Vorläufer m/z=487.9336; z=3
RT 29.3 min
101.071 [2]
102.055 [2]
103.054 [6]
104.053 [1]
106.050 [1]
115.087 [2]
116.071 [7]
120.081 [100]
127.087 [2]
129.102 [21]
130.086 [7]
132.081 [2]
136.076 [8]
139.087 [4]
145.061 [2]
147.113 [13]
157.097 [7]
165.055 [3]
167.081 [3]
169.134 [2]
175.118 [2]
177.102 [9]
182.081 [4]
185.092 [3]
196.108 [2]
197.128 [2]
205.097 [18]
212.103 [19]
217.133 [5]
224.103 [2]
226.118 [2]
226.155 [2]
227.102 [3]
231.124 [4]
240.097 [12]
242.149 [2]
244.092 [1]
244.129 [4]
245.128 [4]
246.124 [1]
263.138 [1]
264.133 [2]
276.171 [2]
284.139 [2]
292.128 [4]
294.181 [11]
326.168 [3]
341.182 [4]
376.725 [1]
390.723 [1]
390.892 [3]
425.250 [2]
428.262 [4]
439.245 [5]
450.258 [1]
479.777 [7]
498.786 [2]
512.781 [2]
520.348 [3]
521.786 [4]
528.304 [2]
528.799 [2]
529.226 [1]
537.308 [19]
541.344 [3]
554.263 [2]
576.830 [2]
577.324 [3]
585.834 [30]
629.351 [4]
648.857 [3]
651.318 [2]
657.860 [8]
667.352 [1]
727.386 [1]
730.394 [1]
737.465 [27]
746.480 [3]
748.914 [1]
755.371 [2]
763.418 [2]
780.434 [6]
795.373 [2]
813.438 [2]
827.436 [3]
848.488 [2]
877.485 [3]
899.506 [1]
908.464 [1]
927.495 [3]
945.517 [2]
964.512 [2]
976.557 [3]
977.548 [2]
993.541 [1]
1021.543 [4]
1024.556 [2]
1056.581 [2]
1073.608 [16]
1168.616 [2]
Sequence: FGSPPGQRDLLFK [near certain]
Precursor mass error: +0.9 ppm; Intensity explained: 59%; Cleavages seen: 8 of 12; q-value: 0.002; Cleavage: one end was not made by the enzyme
Annotated peaks:
y1	147.113
y2	294.181
y4	520.348
y8	976.557
y9	1073.608
y9++	537.308
y10++	585.834
y10+++	390.892
y11++	629.351
y12++	657.860
b2	205.097
b3	292.128
b11	1168.616
y1-H2O	129.102
y1-NH3	130.086
y2-H2O	276.171
y8-H2O++	479.777
y9-NH3	1056.581
y9-H2O++	528.304
y9-NH3++	528.799
y10-H2O++	576.830
y10-NH3++	577.324
y12-H2O++	648.857
a2	177.102
a3	264.133
internal-GS	145.061
internal-SP-CO	157.097
internal-SP-H2O	167.081
internal-SP	185.092
internal-PGQRD	554.263
internal-PPGQRD	651.318
internal-PGQRDL	667.352
Q immonium	101.071
F immonium	120.081

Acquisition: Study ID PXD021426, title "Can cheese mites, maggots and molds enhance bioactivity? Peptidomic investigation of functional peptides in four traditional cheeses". The study's record names Bos taurus and Ovis aries. The study profiles naturally occurring peptides in four traditional cheeses (two hard, two soft) to identify known bioactive sequences and compare proteolysis between the rind and the interior of each cheese. The rind and interior of each cheese were extracted separately in duplicate and analysed by peptidomics. Experimental condition: material: cheese; extract: water extract, Folch upper phase, C18 SPE peptides. Protease used: trypsin. Acquisition was done on Q Exactive.